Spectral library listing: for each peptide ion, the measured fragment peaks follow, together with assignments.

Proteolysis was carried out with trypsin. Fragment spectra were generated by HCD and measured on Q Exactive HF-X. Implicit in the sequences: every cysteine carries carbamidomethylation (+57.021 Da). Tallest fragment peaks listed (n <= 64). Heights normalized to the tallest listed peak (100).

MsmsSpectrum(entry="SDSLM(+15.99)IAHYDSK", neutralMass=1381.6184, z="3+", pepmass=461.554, peakList=[(102.057, 27), (110.073, 43, "imm. H"), (115.052, 20), (120.083, 19), (129.104, 100, "y1-H2O"), (130.088, 25, "y1-NH3"), (136.064, 23), (136.077, 11, "imm. Y"), (144.067, 12), (147.115, 57, "y1"), (157.063, 34), (173.131, 26), (175.074, 20, "a2"), (175.121, 12), (183.115, 9), (183.151, 11), (189.090, 16), (201.090, 8), (201.126, 22), (203.069, 22, "b2"), (228.174, 12), (234.148, 37, "y2"), (244.096, 19), (244.169, 9), (246.184, 28), (249.127, 10), (253.096, 22), (257.127, 11), (278.157, 20), (298.144, 8), (302.103, 10), (315.135, 12), (329.223, 8), (349.197, 17), (352.166, 12), (361.213, 9), (420.233, 17), (428.295, 12), (435.756, 12), (490.735, 13, "y8++"), (498.275, 15), (508.295, 42), (517.250, 10), (533.613, 16), (534.277, 60), (543.320, 24), (567.794, 36), (573.292, 11), (590.794, 8, "y10++"), (607.369, 17), (610.340, 15), (624.335, 12), (633.348, 15), (644.369, 11), (645.341, 17), (649.303, 10, "y5"), (652.857, 41), (672.368, 48), (678.402, 15), (720.343, 14, "y6"), (823.415, 9), (833.425, 11, "y7"), (877.426, 10), (1077.539, 23)])
Est. probability: 0.99

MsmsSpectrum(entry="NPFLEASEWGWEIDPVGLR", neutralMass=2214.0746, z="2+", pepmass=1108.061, peakList=[(120.083, 21, "imm. F"), (175.121, 19, "y1"), (183.152, 7), (200.143, 7), (211.111, 5), (211.146, 7), (212.106, 20, "b2"), (217.137, 4, "int PF-CO"), (228.137, 50), (233.169, 5, "int FL-CO"), (243.283, 5), (245.131, 8, "int PF"), (261.165, 4, "int FL"), (274.191, 6), (288.209, 4, "y2"), (300.941, 15), (310.217, 5), (341.167, 18, "b3-H2O"), (341.225, 6), (342.147, 13, "b3-NH3"), (345.230, 15, "y3"), (358.219, 6, "int PFL"), (359.176, 43, "b3"), (359.244, 5), (418.928, 4), (436.223, 19), (455.234, 11, "b4-NH3"), (472.262, 22, "b4"), (474.276, 6), (487.264, 7, "int PFLE"), (541.352, 100, "y5"), (558.301, 7, "int PFLEA"), (584.280, 10, "b5-NH3"), (601.307, 20, "b5"), (655.315, 9, "b6-NH3"), (656.386, 19, "y6"), (672.345, 18, "b6"), (703.355, 5), (741.371, 6, "b7-H2O"), (759.375, 4, "b7"), (769.470, 11, "y7"), (774.377, 8), (853.408, 4), (854.423, 4), (870.416, 10, "b8-H2O"), (871.437, 84), (888.431, 5, "b8"), (898.516, 19, "y8"), (984.524, 18), (1074.502, 7, "b9"), (1083.600, 13), (1084.596, 24, "y9"), (1141.615, 45, "y10"), (1182.653, 4), (1183.671, 4), (1297.699, 6), (1327.697, 33, "y11"), (1456.739, 14, "y12"), (1457.761, 6), (1543.772, 24, "y13"), (1614.815, 18, "y14"), (1743.867, 15, "y15"), (1744.848, 11), (1856.944, 5, "y16")])
Est. probability: 0.99

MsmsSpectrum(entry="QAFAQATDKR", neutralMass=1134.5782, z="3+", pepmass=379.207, peakList=[(101.073, 26, "a1"), (104.055, 34), (106.051, 10), (110.073, 100), (120.083, 49, "imm. F"), (129.104, 38), (130.088, 16), (136.078, 57), (147.115, 23), (155.083, 17), (175.122, 17, "y1"), (183.079, 8, "b2-NH3"), (186.126, 12), (187.110, 73), (191.121, 9), (192.080, 8), (200.106, 11, "b2"), (204.137, 46), (209.106, 30), (216.829, 8), (228.968, 8), (229.940, 11), (232.144, 15), (249.120, 12), (266.639, 9), (273.138, 14), (275.175, 42), (288.940, 7), (292.141, 8), (300.939, 23), (301.132, 15), (302.140, 13), (303.218, 29, "y2"), (307.147, 19), (307.482, 38), (318.951, 44), (325.155, 9), (329.167, 8, "b3-H2O"), (340.149, 11), (351.186, 15, "y6-NH3++"), (352.167, 8), (359.699, 7, "y6++"), (361.240, 9), (373.202, 14, "precursor-H2O+++"), (374.244, 25), (391.689, 10), (392.191, 11), (395.214, 60, "y7++"), (400.203, 9, "b4-H2O"), (460.218, 19), (460.720, 31), (466.251, 8), (472.256, 12), (485.277, 12), (493.761, 9), (501.771, 7), (519.293, 12, "y4"), (532.272, 8), (590.336, 25, "y5"), (619.300, 18), (620.313, 14), (760.358, 7), (782.370, 10), (783.368, 11)])
Est. probability: 0.99

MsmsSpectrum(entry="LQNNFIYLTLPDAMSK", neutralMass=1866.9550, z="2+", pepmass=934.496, peakList=[(120.083, 11, "imm. F"), (129.104, 7, "y1-H2O"), (131.120, 13), (136.077, 8, "imm. Y"), (147.115, 6, "y1"), (193.100, 7), (201.126, 8), (216.595, 5), (225.126, 8, "b2-NH3"), (229.096, 15, "int NN"), (229.122, 18), (234.149, 9, "y2"), (242.153, 34, "b2"), (243.112, 5, "int QN"), (249.126, 6), (284.128, 7, "int PDA"), (300.933, 8), (356.196, 8, "b3"), (358.165, 28), (359.174, 9), (365.189, 7, "y3"), (375.211, 6, "int NFI"), (376.166, 26, "int NNF"), (415.171, 6, "int PDAM"), (436.230, 16, "y4"), (453.213, 9, "b4-NH3"), (470.241, 8, "b4"), (472.225, 7), (473.277, 6), (487.199, 9), (489.250, 11, "int NNFI"), (504.224, 7, "int QNNF"), (520.320, 9), (521.324, 14), (555.263, 10), (572.292, 12), (583.256, 9), (589.318, 9, "a5"), (600.286, 20, "b5-NH3"), (617.313, 25, "b5"), (630.306, 7, "y6-H2O"), (648.310, 100, "y6"), (685.376, 8), (696.346, 6), (713.368, 10, "b6-NH3"), (761.396, 23, "y7"), (784.362, 8), (848.443, 7), (862.446, 40, "y8"), (869.464, 7), (882.436, 5), (883.441, 9), (975.531, 32, "y9"), (996.530, 9), (997.514, 9), (1109.594, 6), (1138.595, 69, "y10"), (1251.680, 36, "y11"), (1296.663, 7), (1297.672, 9), (1395.737, 6), (1398.746, 10, "y12"), (1512.800, 8, "y13"), (1626.844, 12, "y14")])
Est. probability: 0.99